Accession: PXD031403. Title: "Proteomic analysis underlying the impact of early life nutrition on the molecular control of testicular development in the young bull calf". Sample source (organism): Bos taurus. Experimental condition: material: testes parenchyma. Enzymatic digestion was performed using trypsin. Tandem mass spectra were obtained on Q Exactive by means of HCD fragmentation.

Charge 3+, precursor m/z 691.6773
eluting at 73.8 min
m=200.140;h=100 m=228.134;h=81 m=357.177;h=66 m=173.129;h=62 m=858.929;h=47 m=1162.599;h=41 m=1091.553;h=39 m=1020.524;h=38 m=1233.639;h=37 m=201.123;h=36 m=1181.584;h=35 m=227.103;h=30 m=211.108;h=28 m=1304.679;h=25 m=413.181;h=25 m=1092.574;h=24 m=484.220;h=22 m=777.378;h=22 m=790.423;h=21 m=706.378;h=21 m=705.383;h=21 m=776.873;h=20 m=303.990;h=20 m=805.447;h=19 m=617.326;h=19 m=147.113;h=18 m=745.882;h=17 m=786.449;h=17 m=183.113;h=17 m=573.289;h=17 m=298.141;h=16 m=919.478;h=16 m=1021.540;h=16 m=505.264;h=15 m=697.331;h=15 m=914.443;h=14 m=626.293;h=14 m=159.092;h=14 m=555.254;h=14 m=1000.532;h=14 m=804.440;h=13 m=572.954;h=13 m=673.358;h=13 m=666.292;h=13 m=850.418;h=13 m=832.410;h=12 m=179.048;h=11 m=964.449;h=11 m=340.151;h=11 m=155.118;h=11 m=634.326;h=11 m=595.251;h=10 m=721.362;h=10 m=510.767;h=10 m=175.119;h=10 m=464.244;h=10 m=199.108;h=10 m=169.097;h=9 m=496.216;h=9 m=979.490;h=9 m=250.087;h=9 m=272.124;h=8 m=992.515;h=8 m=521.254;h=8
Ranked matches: {"NLEPEWAAAATEVK[Carboxymethyl]EQTK": "75%"}
Precursor neutral mass: 2072.010 Da
Fragment annotation: 200.140 a2 | 228.134 b2 | 357.177 b3 | 858.929 y15^2 | 1162.599 y10 | 1091.553 y9 | 1020.524 y8 | 1233.639 y11 | 227.103 internal EP | 211.108 b2-NH3 | 1304.679 y12 | 413.181 internal PEW | 484.220 internal PEWA | 790.423 y6 | 617.326 y11^2 | 147.113 y1 | 745.882 y13^2 | 573.289 y10-NH3^2 | 919.478 y7 | 505.264 y4 | 914.443 y16-H2O^2 | 626.293 internal PEWAAA | 159.092 W immonium | 555.254 internal PEWAA | 572.954 y15^3 | 673.358 y5-H2O | 850.418 y15-NH3^2 | 964.449 b9-H2O | 340.151 b3-NH3 | 510.767 y8^2 | 199.108 internal EP-CO